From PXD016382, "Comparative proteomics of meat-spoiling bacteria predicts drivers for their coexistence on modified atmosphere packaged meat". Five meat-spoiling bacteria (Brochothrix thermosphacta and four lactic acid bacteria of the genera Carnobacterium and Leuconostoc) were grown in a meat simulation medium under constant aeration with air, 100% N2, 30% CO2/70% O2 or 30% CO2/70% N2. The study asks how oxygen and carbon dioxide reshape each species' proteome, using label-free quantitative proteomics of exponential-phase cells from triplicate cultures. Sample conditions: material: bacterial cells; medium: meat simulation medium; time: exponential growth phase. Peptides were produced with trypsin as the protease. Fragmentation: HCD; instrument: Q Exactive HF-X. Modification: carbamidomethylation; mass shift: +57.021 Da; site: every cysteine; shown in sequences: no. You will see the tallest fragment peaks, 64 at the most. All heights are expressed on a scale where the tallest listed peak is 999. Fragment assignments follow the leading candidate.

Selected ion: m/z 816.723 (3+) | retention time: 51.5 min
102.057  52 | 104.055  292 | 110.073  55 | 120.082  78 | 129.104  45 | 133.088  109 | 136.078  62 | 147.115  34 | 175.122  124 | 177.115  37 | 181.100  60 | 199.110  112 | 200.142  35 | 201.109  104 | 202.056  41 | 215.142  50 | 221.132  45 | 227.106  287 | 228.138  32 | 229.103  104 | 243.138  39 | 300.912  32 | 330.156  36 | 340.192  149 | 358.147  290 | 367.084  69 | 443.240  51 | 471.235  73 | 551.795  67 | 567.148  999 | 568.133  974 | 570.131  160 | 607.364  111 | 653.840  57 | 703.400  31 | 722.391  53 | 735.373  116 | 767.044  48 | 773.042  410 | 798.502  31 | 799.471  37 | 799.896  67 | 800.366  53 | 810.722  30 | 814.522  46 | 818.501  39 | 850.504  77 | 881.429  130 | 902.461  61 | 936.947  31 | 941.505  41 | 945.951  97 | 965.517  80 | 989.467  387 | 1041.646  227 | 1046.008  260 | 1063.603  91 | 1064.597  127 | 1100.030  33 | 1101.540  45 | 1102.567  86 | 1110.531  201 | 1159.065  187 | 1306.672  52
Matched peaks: y1+ (175.12) | y5+ (607.36) | y6+ (722.39) | y8+ (965.52) | y9++ (551.80) | y11+ (1306.67) | y11++ (653.84) | y12++ (735.37) | y13++ (799.90) | y14++ (881.43) | y15++ (945.95) | y16++ (989.47) | y17++ (1046.01) | y18++ (1110.53) | y19++ (1159.07) | y19+++ (773.04) | b2+ (229.10) | b3+ (358.15) | b4+ (471.24) | y15-H2O++ (936.95) | a2+ (201.11) | a3+ (330.16) | a4+ (443.24) | precursor-H2O+++ (810.72) | int. PEL (340.19) | imm E (102.06) | imm M (104.06) | imm H (110.07) | imm F (120.08) | imm Y (136.08)
What it could be:
1. MPELSEYEYGFHDKDVSVFR, very high, 99%
Modifications: none
Chemical formula: C111H158N26O35S
Monoisotopic mass: 2447.1104 Da
Share of listed intensity explained: 47%
Backbone bonds with an ion: 14 of 19
Protein match: Fe-S cluster assembly protein SufB (sufB, A0A1D2KL64)
Protein positions: 5-24
Protein's organism: Brochothrix thermosphacta
Observed mass: 2447.147 Da
Order taken from the database: G10-F11, D13-K14, V16-F19